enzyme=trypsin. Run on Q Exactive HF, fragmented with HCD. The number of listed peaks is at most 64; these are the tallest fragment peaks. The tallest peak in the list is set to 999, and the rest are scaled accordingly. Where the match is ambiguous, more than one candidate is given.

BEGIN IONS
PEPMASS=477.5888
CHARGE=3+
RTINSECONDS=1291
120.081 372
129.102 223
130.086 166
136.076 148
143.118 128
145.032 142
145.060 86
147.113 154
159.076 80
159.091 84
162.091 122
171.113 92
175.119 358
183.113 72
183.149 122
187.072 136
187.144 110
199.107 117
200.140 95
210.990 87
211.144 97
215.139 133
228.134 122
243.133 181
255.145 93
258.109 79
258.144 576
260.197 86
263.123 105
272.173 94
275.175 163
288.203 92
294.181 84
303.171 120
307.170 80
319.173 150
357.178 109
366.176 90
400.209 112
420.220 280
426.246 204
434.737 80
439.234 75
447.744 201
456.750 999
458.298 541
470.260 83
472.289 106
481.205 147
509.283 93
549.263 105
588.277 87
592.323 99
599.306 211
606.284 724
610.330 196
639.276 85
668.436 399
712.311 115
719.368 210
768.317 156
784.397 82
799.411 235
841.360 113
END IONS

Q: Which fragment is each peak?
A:
175.119: y1
319.173: y3
420.220: y4
549.263: y5
606.284: y6
719.368: y7
243.133: b2
470.260: b4
599.306: b5
588.277: y6-H2O
215.139: a2
357.178: internal EVQ

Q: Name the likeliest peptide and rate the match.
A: IEVQELLGETGSR
Assignment confidence: 0.99

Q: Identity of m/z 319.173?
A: m/z 319.173 is identified as y3, representing the last 3 residues (GSR), charge 1+.

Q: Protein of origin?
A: Coiled-coil domain-containing protein 88B (Ccdc88b, Q4QRL3), residues 619 to 631.

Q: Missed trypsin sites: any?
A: No missed sites.

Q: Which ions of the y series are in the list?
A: y1, y3, y4, y5, y6 and y7.